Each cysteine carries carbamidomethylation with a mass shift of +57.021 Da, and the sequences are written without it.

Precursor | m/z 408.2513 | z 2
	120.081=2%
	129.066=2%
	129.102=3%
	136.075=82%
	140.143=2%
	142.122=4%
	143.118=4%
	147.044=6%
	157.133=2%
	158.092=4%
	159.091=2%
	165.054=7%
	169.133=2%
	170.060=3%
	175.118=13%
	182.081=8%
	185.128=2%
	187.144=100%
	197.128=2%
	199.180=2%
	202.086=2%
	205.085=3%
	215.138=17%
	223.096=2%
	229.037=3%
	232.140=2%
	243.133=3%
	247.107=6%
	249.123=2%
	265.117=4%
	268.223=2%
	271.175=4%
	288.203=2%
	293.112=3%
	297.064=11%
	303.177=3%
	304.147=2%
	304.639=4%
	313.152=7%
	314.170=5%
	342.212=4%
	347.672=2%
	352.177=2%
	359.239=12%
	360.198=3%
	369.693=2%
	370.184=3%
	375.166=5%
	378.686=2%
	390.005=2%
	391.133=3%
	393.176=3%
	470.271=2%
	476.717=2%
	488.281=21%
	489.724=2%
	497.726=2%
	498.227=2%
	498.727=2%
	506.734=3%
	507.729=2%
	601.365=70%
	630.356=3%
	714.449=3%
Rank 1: TLLELAR [about even, 45%] or TILELAR [about even, 45%]
Observed mass: 814.488 Da
Assignments, taking the likeliest candidate: LA-CO internal = 157.133; y(1)-NH3+ = 158.092; y(1)+ = 175.118; LA internal = 185.128; a(2)+ = 187.144; b(2)-H2O+ = 197.128; b(2)+ = 215.138; LE internal = 243.133; ELA internal = 314.170; y(3)-NH3+ = 342.212; y(3)+ = 359.239; y(4)-H2O+ = 470.271; y(4)+ = 488.281; y(5)+ = 601.365; y(6)+ = 714.449

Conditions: The sample was sourced from Homo sapiens. Conditions of this sample: strain: hTERT ipn02.3 2lambda Schwann cell line; material: cultured Schwann cells; genotype: NF2 knockout; clone: NF2 knockout clone 3; medium: DMEM with 10% fetal bovine serum; extract: multiplexed kinase inhibitor bead (MIB) enrichment. Proteins were digested with trypsin. Recorded with HCD fragmentation (instrument: Q Exactive HF).